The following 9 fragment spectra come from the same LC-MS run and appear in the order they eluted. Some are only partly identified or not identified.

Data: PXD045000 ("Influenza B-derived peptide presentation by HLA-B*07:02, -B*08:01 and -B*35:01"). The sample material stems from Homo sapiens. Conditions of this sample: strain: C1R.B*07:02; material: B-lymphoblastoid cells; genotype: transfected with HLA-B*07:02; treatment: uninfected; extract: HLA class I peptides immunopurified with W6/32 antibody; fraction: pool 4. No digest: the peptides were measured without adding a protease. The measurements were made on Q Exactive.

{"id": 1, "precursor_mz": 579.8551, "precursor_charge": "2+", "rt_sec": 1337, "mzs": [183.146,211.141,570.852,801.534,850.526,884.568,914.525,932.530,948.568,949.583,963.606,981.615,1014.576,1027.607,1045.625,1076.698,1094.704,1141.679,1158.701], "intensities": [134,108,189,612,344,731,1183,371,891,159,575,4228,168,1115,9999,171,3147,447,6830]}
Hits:
#1 IPM[+15.9949]SIRKGKL: probable
Monoisotopic mass: 1157.6954 Da | Share of listed intensity explained: 67% | Order taken from the database: S4-K9
Peak identities: y7 (801.534) | y8 (948.568) | y9 (1045.625) | b2 (211.141) | b9 (1027.607) | y8-CH4SO (884.568) | b9-CH4SO (963.606) | a2 (183.146) | p-H2O++ (570.852) | p (1158.701)

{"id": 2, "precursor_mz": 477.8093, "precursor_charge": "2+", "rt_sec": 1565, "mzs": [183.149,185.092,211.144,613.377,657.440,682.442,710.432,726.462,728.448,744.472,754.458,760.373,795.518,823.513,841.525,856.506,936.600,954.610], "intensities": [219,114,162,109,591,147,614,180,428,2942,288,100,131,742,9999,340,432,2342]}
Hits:
#1 IPSGKRALI: probable
Monoisotopic mass: 953.6022 Da | Share of listed intensity explained: 91% | Order taken from the database: G4-A7
Peak identities: y6 (657.440) | y7 (744.472) | y8 (841.525) | b2 (211.144) | b7 (710.432) | b8 (823.513) | y7-H2O (726.462) | a2 (183.149) | a8 (795.518) | p (954.610) | int(PS) (185.092)

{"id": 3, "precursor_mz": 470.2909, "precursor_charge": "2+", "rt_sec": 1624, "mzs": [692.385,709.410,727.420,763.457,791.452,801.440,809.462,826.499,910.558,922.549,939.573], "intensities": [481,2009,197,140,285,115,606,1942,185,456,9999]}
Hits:
#1 LPRRADVL: probable
Monoisotopic mass: 938.5661 Da | Share of listed intensity explained: 93% | Order taken from the database: P2-D6, V7-L8
Peak identities: y7 (826.499) | b6 (709.410) | y7-NH3 (809.462) | b6-NH3 (692.385) | b7-NH3 (791.452) | p (939.573)

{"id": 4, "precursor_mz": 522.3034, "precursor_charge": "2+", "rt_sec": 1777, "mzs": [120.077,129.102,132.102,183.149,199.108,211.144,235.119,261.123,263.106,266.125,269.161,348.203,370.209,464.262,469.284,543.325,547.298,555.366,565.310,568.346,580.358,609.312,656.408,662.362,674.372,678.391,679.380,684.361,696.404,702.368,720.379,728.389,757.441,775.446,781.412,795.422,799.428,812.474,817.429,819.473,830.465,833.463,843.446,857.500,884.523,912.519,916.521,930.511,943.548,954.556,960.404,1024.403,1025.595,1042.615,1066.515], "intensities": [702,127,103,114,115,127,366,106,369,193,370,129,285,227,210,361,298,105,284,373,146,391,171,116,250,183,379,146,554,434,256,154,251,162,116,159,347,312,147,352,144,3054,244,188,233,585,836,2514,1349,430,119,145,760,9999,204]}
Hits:
#1 IPHQVVTHL: confident
Monoisotopic mass: 1042.5924 Da | Share of listed intensity explained: 29% | Order taken from the database: none
Peak identities: y1 (132.102) | y2 (269.161) | y3 (370.209) | y5 (568.346) | y6 (696.404) | y7 (833.463) | y8 (930.511) | b2 (211.144) | b3 (348.203) | b7 (775.446) | y6-H2O (678.391) | y6-NH3 (679.380) | b7-H2O (757.441) | a2 (183.149) | int(HQVV) (464.262) | int(PHQVVT) (662.362)

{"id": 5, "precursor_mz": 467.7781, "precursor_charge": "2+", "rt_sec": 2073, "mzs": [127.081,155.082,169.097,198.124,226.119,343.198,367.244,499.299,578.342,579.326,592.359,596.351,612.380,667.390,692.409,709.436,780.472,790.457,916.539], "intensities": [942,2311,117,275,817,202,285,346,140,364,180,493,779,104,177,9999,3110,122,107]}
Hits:
#1 GPAPGRLGPL: possible
#2 PGAPGLRGLP: unlikely
#3 GPAPALVPRG: unlikely
Peak identities for the leading candidate: y6 (612.380) | y7 (709.436) | y8 (780.472) | b2 (155.082) | b3 (226.119) | y7-NH3 (692.409) | a3 (198.124) | int(PA) (169.097) | int(PGRLGP) (578.342) | int(PAPGRL) (592.359)

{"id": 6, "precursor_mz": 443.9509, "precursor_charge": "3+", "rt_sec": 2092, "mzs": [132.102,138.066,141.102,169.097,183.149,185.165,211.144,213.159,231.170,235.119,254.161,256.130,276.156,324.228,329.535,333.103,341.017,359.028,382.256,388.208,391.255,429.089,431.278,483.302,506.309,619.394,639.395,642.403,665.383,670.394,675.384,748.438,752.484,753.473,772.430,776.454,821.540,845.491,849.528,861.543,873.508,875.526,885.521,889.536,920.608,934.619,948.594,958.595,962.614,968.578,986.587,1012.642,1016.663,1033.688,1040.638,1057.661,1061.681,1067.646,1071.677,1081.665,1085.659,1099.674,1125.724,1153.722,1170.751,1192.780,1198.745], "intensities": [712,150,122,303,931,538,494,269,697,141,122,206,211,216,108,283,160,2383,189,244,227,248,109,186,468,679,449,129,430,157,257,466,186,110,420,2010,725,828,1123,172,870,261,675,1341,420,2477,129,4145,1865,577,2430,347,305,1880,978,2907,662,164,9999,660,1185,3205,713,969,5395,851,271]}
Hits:
#1 HPRISGKPILVL: confident
Monoisotopic mass: 1328.8292 Da | Share of listed intensity explained: 51% | Order taken from the database: R3-K7
Peak identities: y1 (132.102) | y2 (231.170) | y11 (1192.780) | b2 (235.119) | b7 (776.454) | b8 (873.508) | b9 (986.587) | b10 (1099.674) | b11 (1198.745) | y2-H2O (213.159) | b9-H2O (968.578) | b10-H2O (1081.665) | a9 (958.595) | a10 (1071.677) | a11 (1170.751)

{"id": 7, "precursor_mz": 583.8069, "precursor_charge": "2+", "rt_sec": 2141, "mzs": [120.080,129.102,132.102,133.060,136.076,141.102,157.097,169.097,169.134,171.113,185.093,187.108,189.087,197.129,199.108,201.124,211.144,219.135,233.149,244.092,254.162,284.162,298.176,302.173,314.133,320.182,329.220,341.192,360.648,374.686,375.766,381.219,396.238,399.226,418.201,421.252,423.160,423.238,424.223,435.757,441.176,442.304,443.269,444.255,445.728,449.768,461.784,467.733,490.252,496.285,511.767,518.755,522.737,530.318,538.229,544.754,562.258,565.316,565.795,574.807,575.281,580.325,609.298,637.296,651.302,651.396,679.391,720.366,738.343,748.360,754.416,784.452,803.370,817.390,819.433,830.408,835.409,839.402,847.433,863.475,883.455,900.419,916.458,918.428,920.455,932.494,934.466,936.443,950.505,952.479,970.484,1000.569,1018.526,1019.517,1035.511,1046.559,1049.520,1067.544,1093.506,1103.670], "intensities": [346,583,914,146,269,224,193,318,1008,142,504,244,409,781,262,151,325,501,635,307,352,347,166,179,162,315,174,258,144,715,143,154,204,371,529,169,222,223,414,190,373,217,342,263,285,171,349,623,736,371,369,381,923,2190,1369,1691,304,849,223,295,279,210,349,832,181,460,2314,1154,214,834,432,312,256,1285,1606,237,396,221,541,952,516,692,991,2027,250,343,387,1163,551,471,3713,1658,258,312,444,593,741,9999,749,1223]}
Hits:
#1 VPSESHPLSTI: confident
Monoisotopic mass: 1165.5979 Da | Share of listed intensity explained: 49% | Order taken from the database: S5-H6, P7-L8
Peak identities: y1 (132.102) | y2 (233.149) | y3 (320.182) | y5 (530.318) | y7 (754.416) | y8 (883.455) | y9 (970.484) | y10 (1067.544) | b2 (197.129) | b3 (284.162) | b6 (637.296) | b8 (847.433) | b8++ (424.223) | b9 (934.466) | b9++ (467.733) | b10 (1035.511) | y3-H2O (302.173) | y9-H2O (952.479) | y10-H2O (1049.520) | b9-H2O (916.458) | a2 (169.134) | a6 (609.298) | a8 (819.433) | p-H2O++ (574.807) | int(PS-CO) (157.097) | int(PS) (185.093) | int(ST) (189.087) | int(LS) (201.124) | int(PL) (211.144) | int(PLS) (298.176) | int(PSE) (314.133) | int(PLST) (399.226) | int(SESH) (441.176) | int(PSESH) (538.229)

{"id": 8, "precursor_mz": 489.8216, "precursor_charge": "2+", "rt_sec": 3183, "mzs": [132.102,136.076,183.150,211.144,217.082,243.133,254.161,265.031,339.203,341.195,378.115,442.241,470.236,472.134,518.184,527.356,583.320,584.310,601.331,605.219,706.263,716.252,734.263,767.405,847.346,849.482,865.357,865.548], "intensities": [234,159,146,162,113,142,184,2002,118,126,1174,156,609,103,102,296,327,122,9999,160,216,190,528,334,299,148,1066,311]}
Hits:
#1 LPQIPGKLL: probable
Monoisotopic mass: 977.6274 Da | Share of listed intensity explained: 6% | Order taken from the database: P5-L8
Peak identities: y1 (132.102) | y5 (527.356) | y8 (865.548) | b2 (211.144) | b3 (339.203) | a2 (183.150)

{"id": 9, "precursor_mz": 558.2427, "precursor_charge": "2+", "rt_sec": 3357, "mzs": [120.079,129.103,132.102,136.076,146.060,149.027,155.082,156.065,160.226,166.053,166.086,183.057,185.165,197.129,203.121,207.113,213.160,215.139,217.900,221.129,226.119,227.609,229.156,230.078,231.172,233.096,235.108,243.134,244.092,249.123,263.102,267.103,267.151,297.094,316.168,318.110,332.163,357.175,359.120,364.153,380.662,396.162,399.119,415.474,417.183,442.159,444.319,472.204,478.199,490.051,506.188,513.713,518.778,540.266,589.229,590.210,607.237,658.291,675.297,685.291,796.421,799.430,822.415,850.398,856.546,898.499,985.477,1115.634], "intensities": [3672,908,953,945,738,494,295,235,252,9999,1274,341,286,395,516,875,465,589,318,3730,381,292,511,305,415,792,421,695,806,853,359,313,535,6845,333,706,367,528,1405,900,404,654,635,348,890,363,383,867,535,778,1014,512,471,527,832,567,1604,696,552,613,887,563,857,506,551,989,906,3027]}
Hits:
#1 TFDNEIVMM[+15.9949]: confident
Monoisotopic mass: 1114.4675 Da | Share of listed intensity explained: 59% | Order taken from the database: T1-F2
Peak identities: y1 (166.053) | y2 (297.094) | y3 (396.162) | b2 (249.123) | b3 (364.153) | b4 (478.199) | b5 (607.237) | y2-CH4SO (233.096) | y3-CH4SO (332.163) | b5-H2O (589.229) | b5-NH3 (590.210) | a2 (221.129) | int(IV-CO) (185.165) | int(IV) (213.160) | int(EI-CO) (215.139) | int(DN) (230.078) | int(FD-CO) (235.108) | int(EI) (243.134) | int(NE) (244.092) | int(FD) (263.102) | int(NEI) (357.175) | int(DNE) (359.120) | int(DNEI) (472.204) | int(FDNE) (506.188) | imm(F) (120.079)